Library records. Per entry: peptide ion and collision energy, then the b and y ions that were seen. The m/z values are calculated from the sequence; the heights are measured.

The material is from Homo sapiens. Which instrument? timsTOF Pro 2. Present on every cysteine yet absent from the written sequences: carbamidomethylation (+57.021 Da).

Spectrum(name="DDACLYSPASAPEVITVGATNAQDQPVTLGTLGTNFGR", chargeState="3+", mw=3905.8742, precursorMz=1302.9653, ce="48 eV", peaks={1035.558: (1.00, "y10"), 825.308: (0.94, "b7"), 730.896: (0.80, "y14++"), 865.453: (0.70, "y8"), 922.474: (0.66, "y9"), 1159.590: (0.64, "y23++"), 575.213: (0.62, "b5"), 651.321: (0.61, "y6"), 1332.727: (0.58, "y13"), 1136.606: (0.57, "y11"), 738.276: (0.55, "b6"), 764.405: (0.54, "y7"), 1541.794: (0.48, "y31++"), 1080.430: (0.21, "b10")})

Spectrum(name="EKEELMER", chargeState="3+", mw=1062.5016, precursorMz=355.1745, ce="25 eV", peaks={629.314: (1.00, "b5"), 435.202: (0.80, "y3"), 516.230: (0.57, "b4"), 548.286: (0.56, "y4"), 760.355: (0.44, "b6"), 387.187: (0.43, "b3"), 889.397: (0.07, "b7")})

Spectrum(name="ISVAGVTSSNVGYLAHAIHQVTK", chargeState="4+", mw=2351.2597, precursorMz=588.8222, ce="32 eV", peaks={718.904: (1.00, "y13++"), 775.926: (0.71, "y14++"), 913.481: (0.67, "y17++"), 862.958: (0.67, "y16++"), 796.468: (0.63, "y7"), 559.327: (0.58, "y10++"), 612.346: (0.58, "y5"), 819.442: (0.55, "y15++"), 669.370: (0.47, "y12++"), 475.287: (0.47, "y4"), 725.430: (0.47, "y6"), 248.160: (0.45, "y2"), 467.267: (0.43, "y8++"), 300.192: (0.42, "b3"), 1004.564: (0.40, "y9"), 527.319: (0.39, "b6"), 963.016: (0.39, "y18++"), 933.526: (0.38, "y8"), 1117.648: (0.34, "y10"), 991.526: (0.32, "y19++"), 640.859: (0.29, "y11++"), 347.229: (0.26, "y3"), 1027.045: (0.26, "y20++"), 428.250: (0.24, "b5"), 502.785: (0.23, "y9++"), 916.473: (0.20, "b10"), 802.430: (0.18, "b9"), 1003.526: (0.17, "b20++"), 1076.579: (0.17, "y21++"), 1280.711: (0.17, "y11"), 1348.711: (0.17, "b14"), 1015.542: (0.16, "b11"), 1337.732: (0.14, "y12"), 371.229: (0.14, "b4"), 1072.563: (0.14, "b12"), 628.366: (0.14, "b7"), 715.398: (0.12, "b8"), 1637.876: (0.10, "y15"), 778.907: (0.02, "b16++")})

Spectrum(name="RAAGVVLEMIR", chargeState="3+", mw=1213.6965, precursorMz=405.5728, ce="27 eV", peaks={548.286: (1.00, "y4"), 455.272: (0.90, "b5"), 419.243: (0.63, "y3"), 356.204: (0.61, "b4"), 554.341: (0.54, "b6"), 288.203: (0.54, "y2"), 661.370: (0.53, "y5"), 331.189: (0.33, "y5++"), 667.425: (0.32, "b7"), 210.125: (0.26, "y3++"), 299.183: (0.23, "b3"), 760.439: (0.15, "y6"), 796.468: (0.15, "b8")})

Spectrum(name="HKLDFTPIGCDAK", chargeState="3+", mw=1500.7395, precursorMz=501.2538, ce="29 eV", peaks={550.229: (1.00, "y5"), 380.687: (0.97, "y7++"), 742.388: (0.76, "b6"), 663.313: (0.72, "y6"), 333.177: (0.66, "y3"), 494.272: (0.52, "b4"), 420.224: (0.45, "b7++"), 641.341: (0.45, "b5"), 218.150: (0.43, "y2"), 760.366: (0.15, "y7")})

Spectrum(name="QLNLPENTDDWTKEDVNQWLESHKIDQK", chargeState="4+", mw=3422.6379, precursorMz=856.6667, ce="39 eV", peaks={356.193: (1.00, "b3"), 642.341: (0.54, "y10++"), 242.150: (0.47, "b2"), 428.238: (0.45, "y7++"), 1070.993: (0.40, "b18++"), 469.277: (0.39, "b4"), 706.370: (0.37, "y11++"), 763.392: (0.31, "y12++"), 870.439: (0.31, "y14++"), 934.961: (0.31, "y15++"), 1097.595: (0.29, "y9"), 549.301: (0.28, "y9++"), 999.008: (0.27, "y16++"), 566.330: (0.26, "b5"), 855.468: (0.25, "y7"), 631.377: (0.08, "y5"), 984.511: (0.08, "y8"), 768.436: (0.04, "y6")})

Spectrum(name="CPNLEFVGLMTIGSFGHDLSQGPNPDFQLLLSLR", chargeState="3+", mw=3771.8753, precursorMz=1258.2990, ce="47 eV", peaks={1256.153: (1.00, "y23++"), 614.260: (0.76, "b5"), 1127.584: (0.70, "y20++"), 1201.694: (0.70, "y10"), 714.487: (0.55, "y6"), 485.218: (0.35, "b4"), 1469.811: (0.34, "y13"), 930.942: (0.22, "b17++"), 1104.641: (0.10, "y9"), 1506.784: (0.10, "y28++")})

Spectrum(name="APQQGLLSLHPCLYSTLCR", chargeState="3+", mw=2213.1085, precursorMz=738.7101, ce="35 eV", peaks={959.487: (1.00, "y16++"), 585.276: (0.94, "y9++"), 710.347: (0.82, "y11++"), 1169.544: (0.76, "y9"), 895.458: (0.63, "y15++"), 810.405: (0.63, "y13++"), 651.835: (0.61, "b12++"), 636.313: (0.59, "y5"), 708.377: (0.54, "b13++"), 1020.506: (0.51, "b18++"), 523.293: (0.48, "b10++"), 571.819: (0.48, "b11++"), 482.236: (0.46, "b5"), 940.490: (0.43, "b17++"), 595.320: (0.43, "b6"), 753.863: (0.43, "y12++"), 1023.517: (0.43, "y17++"), 1306.603: (0.42, "y10"), 335.150: (0.41, "y2"), 653.805: (0.39, "y10++"), 795.436: (0.39, "b8"), 912.461: (0.36, "y7"), 799.377: (0.35, "y6"), 536.749: (0.34, "y8++"), 425.214: (0.30, "b4"), 908.520: (0.29, "b9"), 708.404: (0.27, "b7"), 1045.579: (0.22, "b10"), 549.281: (0.21, "y4"), 1072.491: (0.14, "y8"), 1419.687: (0.05, "y11")})

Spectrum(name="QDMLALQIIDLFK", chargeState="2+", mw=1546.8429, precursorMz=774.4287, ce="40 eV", peaks={407.265: (1.00, "y3"), 522.292: (0.84, "y4"), 635.376: (0.84, "y5"), 488.217: (0.59, "b4"), 876.519: (0.58, "y7"), 375.133: (0.46, "b3"), 1060.640: (0.44, "y9")})

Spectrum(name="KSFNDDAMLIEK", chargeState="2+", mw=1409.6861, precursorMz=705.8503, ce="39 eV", peaks={909.377: (1.00, "b8"), 276.155: (0.75, "y2"), 1022.461: (0.69, "b9"), 363.203: (0.59, "b3"), 502.324: (0.52, "y4"), 819.428: (0.51, "y7"), 1282.598: (0.49, "y11"), 704.401: (0.44, "y6"), 633.364: (0.43, "y5"), 592.273: (0.43, "b5"), 778.337: (0.41, "b7"), 477.246: (0.39, "b4"), 389.239: (0.38, "y3"), 707.299: (0.38, "b6"), 1264.588: (0.34, "b11"), 1195.566: (0.33, "y10"), 1048.498: (0.24, "y9"), 1135.545: (0.24, "b10"), 934.455: (0.12, "y8")})

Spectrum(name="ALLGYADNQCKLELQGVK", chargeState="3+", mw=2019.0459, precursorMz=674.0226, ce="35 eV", peaks={918.470: (1.00, "y16++"), 861.928: (0.97, "y15++"), 833.417: (0.68, "y14++"), 537.802: (0.47, "y9++"), 544.345: (0.45, "y5"), 658.853: (0.43, "y11++"), 786.472: (0.38, "y7"), 303.203: (0.36, "y3"), 1431.726: (0.35, "y12"), 751.885: (0.34, "y13++"), 716.367: (0.31, "y12++"), 914.567: (0.28, "y8"), 1316.699: (0.27, "y11"), 1074.598: (0.25, "y9"), 673.388: (0.19, "y6"), 1202.656: (0.18, "y10")})

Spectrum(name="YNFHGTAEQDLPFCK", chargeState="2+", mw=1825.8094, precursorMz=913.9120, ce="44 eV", peaks={551.265: (1.00, "y4"), 1373.612: (0.84, "b12"), 619.262: (0.82, "b5"), 791.347: (0.80, "b7"), 1107.514: (0.80, "y9"), 562.241: (0.77, "b4"), 664.349: (0.60, "y5"), 1276.559: (0.46, "b11")})

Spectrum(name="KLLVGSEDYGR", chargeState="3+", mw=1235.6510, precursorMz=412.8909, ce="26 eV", peaks={510.231: (1.00, "y4"), 355.270: (0.59, "b3"), 395.204: (0.57, "y3"), 242.186: (0.43, "b2"), 639.273: (0.43, "y5"), 511.360: (0.36, "b5"), 454.339: (0.24, "b4"), 726.305: (0.20, "y6"), 598.392: (0.19, "b6"), 842.462: (0.15, "b8"), 727.435: (0.14, "b7"), 783.327: (0.08, "y7")})